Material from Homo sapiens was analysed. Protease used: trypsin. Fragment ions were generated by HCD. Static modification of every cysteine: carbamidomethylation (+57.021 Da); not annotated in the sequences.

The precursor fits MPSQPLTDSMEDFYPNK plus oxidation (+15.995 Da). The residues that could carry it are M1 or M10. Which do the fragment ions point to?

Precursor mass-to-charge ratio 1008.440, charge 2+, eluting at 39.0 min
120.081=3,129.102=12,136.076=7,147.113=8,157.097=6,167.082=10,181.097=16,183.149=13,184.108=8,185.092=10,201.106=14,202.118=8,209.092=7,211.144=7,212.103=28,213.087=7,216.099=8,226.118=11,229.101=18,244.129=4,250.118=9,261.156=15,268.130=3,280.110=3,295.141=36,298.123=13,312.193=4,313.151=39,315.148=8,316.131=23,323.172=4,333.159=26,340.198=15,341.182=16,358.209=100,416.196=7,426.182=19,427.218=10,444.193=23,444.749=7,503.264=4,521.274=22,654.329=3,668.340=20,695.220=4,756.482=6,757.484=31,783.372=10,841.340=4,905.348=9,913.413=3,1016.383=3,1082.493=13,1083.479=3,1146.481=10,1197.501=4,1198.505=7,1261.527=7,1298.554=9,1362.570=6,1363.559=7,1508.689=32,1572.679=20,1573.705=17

MPSQPLTDSM(+15.99)EDFYPNK, with M10 as the site. The signal assigned to b3+ at 316.131, b4+ at 444.193 and y13+ at 1572.679 is compatible with M10 and not with M1.

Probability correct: 0.99
Ions assigned: 358.209 = y3+, 313.151 = internal-PSQ, 295.141 = internal-PSQ-H2O, 1508.689 = y13-CH4SO+, 212.103 = internal-PN, 316.131 = b3+, 444.193 = b4+, 521.274 = y4+, 668.340 = y5+, 1572.679 = y13+, 426.182 = b4-H2O+, 229.101 = b2+, 341.182 = y3-NH3+, 261.156 = y2+, 340.198 = y3-H2O+, 201.106 = a2+, 298.123 = b3-H2O+, 183.149 = internal-PL-CO, 129.102 = y1-H2O+, 226.118 = internal-QP, 1146.481 = y9+, 167.082 = internal-PS-H2O, 783.372 = y6+, 427.218 = internal-PLTD, 185.092 = internal-PS, 1298.554 = y11-CH4SO+, 147.113 = y1+, 184.108 = internal-PN-CO, 216.099 = internal-SQ, 416.196 = a4+, 211.144 = internal-PL, 136.076 = Imm-Y, 157.097 = internal-PS-CO, 1362.570 = y11+, 244.129 = y2-NH3+, 503.264 = y4-H2O+, 1197.501 = y10-CH4SO+, 312.193 = internal-PLT, 120.081 = Imm-F, 654.329 = b6+